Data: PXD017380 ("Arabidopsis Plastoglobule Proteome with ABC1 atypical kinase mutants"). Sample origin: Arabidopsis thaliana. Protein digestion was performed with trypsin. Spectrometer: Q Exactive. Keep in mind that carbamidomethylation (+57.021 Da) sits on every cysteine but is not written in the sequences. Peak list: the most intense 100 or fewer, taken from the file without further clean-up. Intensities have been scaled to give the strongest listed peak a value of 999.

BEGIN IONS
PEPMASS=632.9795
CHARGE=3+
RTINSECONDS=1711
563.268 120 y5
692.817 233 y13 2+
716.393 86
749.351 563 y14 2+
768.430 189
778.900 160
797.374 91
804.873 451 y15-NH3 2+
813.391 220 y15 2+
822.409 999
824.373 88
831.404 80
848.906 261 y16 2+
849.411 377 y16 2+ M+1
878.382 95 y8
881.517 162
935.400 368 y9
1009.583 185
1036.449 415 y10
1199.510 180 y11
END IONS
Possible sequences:
- SLAQLGKYTGEGESEEAK (99%)
Modifications: none
Chemical formula: C80H129N21O32
Calculated mass: 1895.9113 Da
Bond coverage: 9 of 17
Precursor neutral mass: 1895.917 Da
Specificity: one end was not made by the enzyme
Stretches of unproven order: S1-L2, G6-K7, E11-E13, S14-K18